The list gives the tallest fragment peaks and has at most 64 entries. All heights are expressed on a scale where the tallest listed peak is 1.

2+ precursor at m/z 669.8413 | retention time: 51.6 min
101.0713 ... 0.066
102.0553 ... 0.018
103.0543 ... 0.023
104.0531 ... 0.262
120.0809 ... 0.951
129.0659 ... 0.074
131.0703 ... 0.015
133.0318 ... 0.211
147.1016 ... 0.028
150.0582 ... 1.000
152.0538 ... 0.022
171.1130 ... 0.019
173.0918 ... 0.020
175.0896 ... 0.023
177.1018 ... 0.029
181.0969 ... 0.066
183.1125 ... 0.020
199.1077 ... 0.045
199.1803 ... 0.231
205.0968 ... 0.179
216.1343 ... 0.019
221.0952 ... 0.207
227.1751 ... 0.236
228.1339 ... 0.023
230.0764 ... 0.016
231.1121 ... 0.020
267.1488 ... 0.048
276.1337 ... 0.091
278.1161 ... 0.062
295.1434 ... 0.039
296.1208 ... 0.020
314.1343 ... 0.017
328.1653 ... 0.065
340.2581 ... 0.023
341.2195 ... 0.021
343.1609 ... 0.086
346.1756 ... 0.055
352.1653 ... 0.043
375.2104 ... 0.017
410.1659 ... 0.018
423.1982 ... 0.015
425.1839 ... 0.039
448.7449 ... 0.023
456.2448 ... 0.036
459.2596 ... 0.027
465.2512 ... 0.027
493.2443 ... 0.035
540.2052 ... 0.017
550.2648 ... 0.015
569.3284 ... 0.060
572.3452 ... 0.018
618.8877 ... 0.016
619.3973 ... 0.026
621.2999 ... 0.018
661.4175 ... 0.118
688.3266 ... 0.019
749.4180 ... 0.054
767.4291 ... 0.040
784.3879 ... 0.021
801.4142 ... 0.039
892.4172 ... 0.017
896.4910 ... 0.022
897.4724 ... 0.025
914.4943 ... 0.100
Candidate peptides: {"ILLNDPTFFGAM": "near certain"}
Modifications: none
Elemental formula: C63H95N13O17S
Theoretical neutral mass: 1337.6690 Da
Neutral mass: 1337.668 Da
Residues whose order the peaks leave open: N4-D5, P6-T7
Fragment annotation: 150.0582 -> y1; 120.0809 -> immonium F; 104.0531 -> immonium M; 227.1751 -> b2; 199.1803 -> a2; 221.0952 -> y2; 205.0968 -> int(FG); 914.4943 -> b8; 276.1337 -> int(FGA); 343.1609 -> int(LND); 129.0659 -> int(GA); 181.0969 -> int(PT-H2O); 101.0713 -> int(GA-CO); 328.1653 -> int(PTF-H2O); 278.1161 -> y3; 569.3284 -> b5; 346.1756 -> int(PTF); 749.4180 -> b7-H2O; 267.1488 -> int(FF-CO); 199.1077 -> int(PT); 352.1653 -> int(FFG); 767.4291 -> b7; 295.1434 -> int(FF); 425.1839 -> y4; 456.2448 -> int(LLND); 493.2443 -> int(PTFF); 177.1018 -> int(FG-CO); 897.4724 -> b8-NH3; 228.1339 -> int(LN); 340.2581 -> b3; 896.4910 -> b8-H2O; 341.2195 -> int(LLN); 171.1130 -> int(PT-CO); 621.2999 -> int(PTFFGA); 314.1343 -> int(DPT); 230.0764 -> int(ND); 550.2648 -> int(PTFFG)

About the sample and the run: Peptides were produced with trypsin as the protease. Acquired on Q Exactive HF with HCD.